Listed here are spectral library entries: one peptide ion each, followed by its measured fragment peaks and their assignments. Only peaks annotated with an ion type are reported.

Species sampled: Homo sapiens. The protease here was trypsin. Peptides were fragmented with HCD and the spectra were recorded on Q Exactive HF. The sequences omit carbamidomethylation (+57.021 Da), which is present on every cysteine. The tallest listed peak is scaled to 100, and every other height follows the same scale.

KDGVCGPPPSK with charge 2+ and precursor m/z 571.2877
(129.1019, 100) "y1-18",
(130.0858, 40) "y1-17",
(147.1125, 26) "y1",
(226.1181, 20) "b2-18",
(227.1019, 15) "b2-17",
(244.1288, 11) "b2",
(331.1972, 19) "y3",
(428.2494, 28) "y4",
(525.3016, 28) "y5",
(582.3220, 20) "y6",
(617.2704, 30) "b6",
(742.3522, 19) "y7",
(1013.4678, 19) "y10"
Match confidence: 99%

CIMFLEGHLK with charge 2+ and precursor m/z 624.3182
(120.0804, 15) "imm. F",
(129.1016, 7) "y1-18",
(130.0860, 5) "y1-17",
(133.0426, 16) "a1",
(147.1125, 10) "y1",
(167.0923, 5) "int(GH-28)",
(195.0870, 6) "int(GH)",
(223.1548, 4) "int(HL-28)",
(246.1264, 100) "a2",
(251.1505, 5) "int(HL)",
(260.1962, 8) "y2",
(274.1212, 22) "b2",
(324.1294, 9) "int(EGH)",
(397.2554, 5) "y3",
(405.1619, 4) "b3",
(437.2130, 4) "int(LEGH)",
(454.2762, 12) "y4",
(583.3186, 5) "y5",
(843.4733, 6) "y7",
(974.5101, 15) "y8"
Match confidence: 99%